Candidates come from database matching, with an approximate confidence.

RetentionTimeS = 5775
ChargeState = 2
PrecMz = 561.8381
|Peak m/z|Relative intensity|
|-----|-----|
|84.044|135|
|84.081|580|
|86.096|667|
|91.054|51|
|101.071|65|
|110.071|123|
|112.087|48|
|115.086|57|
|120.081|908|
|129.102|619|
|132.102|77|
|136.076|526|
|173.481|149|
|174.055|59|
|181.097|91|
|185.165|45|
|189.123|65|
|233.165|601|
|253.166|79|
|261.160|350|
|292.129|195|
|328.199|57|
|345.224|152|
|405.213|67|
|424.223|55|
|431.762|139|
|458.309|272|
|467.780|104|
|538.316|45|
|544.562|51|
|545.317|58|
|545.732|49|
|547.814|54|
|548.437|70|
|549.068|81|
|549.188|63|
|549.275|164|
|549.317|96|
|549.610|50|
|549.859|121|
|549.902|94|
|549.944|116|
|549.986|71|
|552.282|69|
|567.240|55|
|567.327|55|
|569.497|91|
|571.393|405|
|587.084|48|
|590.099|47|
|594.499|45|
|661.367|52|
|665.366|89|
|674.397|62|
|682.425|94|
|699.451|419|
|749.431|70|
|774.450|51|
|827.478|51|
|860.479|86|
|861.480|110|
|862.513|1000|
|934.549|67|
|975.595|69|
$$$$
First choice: FLYQILRGL
Confidence: 0.75
Runners-up: FLYQLLRGL [0.25]
Leucine and isoleucine cannot be told apart here.
Precursor neutral mass: 1121.662 Da
Peak assignments (first sequence): 132.102 y1 +L, 189.123 y2 +G, 345.224 y3 +R, 458.309 y4 +L, 571.393 y5 +I, 699.451 y6 +Q, 862.513 y7 +Y, 431.762 y7^2, 975.595 y8 +L, 261.160 b2 +FL, 424.223 b3 +Y, 552.282 b4 +Q, 665.366 b5 +I, 934.549 b7 +LR, 467.780 b7^2, 328.199 y3-NH3, 682.425 y6-NH3, 233.165 a2, 292.129 int(YQ), 405.213 int(LYQ), 84.044 Imm-Q-NH3, 86.096 Imm-L/I, 101.071 Imm-Q, 112.087 Imm-R-NH3, 120.081 Imm-F, 136.076 Imm-Y

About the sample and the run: Organism of origin: Homo sapiens. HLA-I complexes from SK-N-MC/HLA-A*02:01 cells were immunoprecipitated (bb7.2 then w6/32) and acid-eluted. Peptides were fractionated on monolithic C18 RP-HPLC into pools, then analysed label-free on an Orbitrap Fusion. Conditions of this sample: run type: fraction series; strain: SK-N-MC expressing HLA-A*02:01; material: cells; health: Ewing sarcoma; treatment: interferon gamma; dose: 100 IU/mL; time: 24 h; extract: HLA class I peptides (bb7.2 immunoprecipitation); fraction: 7. Measurement was carried out with no protease digestion. Fragmentation by HCD; spectra measured on Orbitrap Fusion.